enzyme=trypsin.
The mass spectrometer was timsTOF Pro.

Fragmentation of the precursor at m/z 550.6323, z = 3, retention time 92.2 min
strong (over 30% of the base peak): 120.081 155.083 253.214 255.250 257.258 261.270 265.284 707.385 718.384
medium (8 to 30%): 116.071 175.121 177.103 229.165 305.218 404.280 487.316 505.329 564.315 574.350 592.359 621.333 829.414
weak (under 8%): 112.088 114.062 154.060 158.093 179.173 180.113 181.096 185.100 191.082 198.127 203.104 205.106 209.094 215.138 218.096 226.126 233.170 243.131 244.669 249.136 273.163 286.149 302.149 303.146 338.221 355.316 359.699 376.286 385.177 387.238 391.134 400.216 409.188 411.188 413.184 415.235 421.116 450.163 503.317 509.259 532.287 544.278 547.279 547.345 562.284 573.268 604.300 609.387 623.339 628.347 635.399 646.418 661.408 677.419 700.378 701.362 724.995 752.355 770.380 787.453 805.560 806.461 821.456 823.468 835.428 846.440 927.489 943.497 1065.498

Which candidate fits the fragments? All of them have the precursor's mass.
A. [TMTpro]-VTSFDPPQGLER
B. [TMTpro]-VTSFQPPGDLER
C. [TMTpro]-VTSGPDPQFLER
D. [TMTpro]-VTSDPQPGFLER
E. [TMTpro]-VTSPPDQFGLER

Option D.

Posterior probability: 99%
Marked peaks: 718.38 = y6, 120.08 = immonium F, 707.39 = b4, 621.33 = y5, 829.41 = y7-NH3, 404.28 = b1, 574.35 = b3-H2O, 175.12 = y1, 487.32 = b2-H2O, 564.32 = y4, 505.33 = b2, 592.36 = b3, 158.09 = y1-NH3, 701.36 = y6-NH3, 302.15 = internal PGF, 376.29 = a1, 112.09 = immonium R-NH3, 846.44 = y7, 243.13 = internal LE, 544.28 = internal PGFLE, 215.14 = internal LE-CO, 547.28 = y4-NH3, 700.38 = y6-H2O, 943.50 = y8, 400.22 = y3-NH3, 415.24 = internal PGFL, 604.30 = y5-NH3, 286.15 = y2-H2O, 359.70 = y6^2